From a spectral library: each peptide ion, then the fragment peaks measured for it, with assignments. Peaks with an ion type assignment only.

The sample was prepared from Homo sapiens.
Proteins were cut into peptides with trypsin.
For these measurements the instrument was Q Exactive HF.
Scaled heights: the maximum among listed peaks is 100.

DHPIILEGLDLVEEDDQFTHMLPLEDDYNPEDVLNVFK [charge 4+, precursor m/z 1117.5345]
(147.1122 12) <y1>
(183.1492 16) <PI-CO internal>
(211.1431 21) <PI internal>
(227.1017 4) <PE internal>
(229.1183 4) <LD internal>
(253.0925 33) <b2>
(278.1145 8) <YN internal>
(286.1381 8) <GLD internal>
(294.1805 32) <y2>
(324.2263 9) <PII internal>
(340.1855 14) <PLE internal>
(342.1280 12) <PED internal>
(350.1468 5) <b3>
(393.2479 9) <y3>
(435.2344 7) <a4>
(441.1961 7) <PEDV internal>
(455.2101 14) <PLED internal>
(463.2302 20) <b4>
(507.2906 23) <y4>
(530.7856 21) <y9^2>
(570.2368 39) <PLEDD internal>
(576.3136 23) <b5>
(620.3712 16) <y5>
(668.3189 13) <PEDVLN internal>
(689.3975 16) <b6>
(719.4400 12) <y6>
(818.4366 17) <b7>
(834.4778 17) <y7>
(875.4472 12) <b8>
(963.5220 14) <y8>
(988.5378 10) <b9>
(1060.5636 100) <y9>
(1103.5691 38) <b10>
(1174.6061 28) <y10>
(1216.6527 21) <b11>
(1224.5801 14) <b21^2>
(1281.1162 23) <b22^2>
(1315.7128 13) <b12>
(1337.6552 10) <y11>
(1567.7241 8) <y13>
(1743.7903 7) <b30-H2O^2>
(1906.8723 5) <y16>
(1907.8781 8) <y16 isotope>
Probability correct: 99%